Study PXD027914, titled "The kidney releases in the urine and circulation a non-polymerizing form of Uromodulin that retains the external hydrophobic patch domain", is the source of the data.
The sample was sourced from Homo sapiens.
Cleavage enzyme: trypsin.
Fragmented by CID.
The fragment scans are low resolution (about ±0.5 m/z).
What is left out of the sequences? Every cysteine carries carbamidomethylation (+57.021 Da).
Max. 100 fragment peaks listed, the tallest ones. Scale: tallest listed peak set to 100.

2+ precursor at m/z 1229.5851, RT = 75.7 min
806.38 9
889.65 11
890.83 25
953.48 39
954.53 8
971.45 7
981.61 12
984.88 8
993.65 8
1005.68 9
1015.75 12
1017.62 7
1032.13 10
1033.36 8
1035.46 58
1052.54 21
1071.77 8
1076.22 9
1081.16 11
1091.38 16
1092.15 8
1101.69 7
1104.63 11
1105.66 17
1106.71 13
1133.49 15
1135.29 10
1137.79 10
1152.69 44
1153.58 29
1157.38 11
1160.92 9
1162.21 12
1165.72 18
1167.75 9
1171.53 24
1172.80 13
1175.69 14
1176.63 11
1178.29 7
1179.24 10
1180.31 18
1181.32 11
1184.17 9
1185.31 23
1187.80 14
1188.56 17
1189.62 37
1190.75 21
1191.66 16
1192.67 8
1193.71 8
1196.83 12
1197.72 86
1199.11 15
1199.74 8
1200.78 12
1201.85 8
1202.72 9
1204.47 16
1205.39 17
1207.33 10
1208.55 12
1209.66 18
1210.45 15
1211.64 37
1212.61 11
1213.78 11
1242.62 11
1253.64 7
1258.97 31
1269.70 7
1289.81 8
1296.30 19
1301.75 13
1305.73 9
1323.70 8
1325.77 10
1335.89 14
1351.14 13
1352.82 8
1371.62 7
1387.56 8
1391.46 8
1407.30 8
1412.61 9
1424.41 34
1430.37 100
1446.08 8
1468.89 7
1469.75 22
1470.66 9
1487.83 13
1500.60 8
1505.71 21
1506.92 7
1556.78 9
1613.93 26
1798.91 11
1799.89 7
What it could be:
  TPVCTTGQGSGSTATVFAM[Oxidation]AELQK (very high)
Theoretical neutral mass: 2457.1516 Da | Precursor error: +1.7 ppm | Bond coverage: 12 of 23
Ions assigned: y7 (806.38) | y8 (953.48) | y8 iso1 (954.53) | b10-H2O (971.45) | y9 (1052.54) | y21++ (1081.16) | b12 (1133.49) | y10 (1153.58) | y23++ (1179.24) | y12 (1325.77) | y13 (1412.61) | y14 (1469.75) | y14 iso1 (1470.66) | b16 (1505.71) | y15 (1556.78) | y16 (1613.93) | y18 (1798.91) | y18 iso1 (1799.89)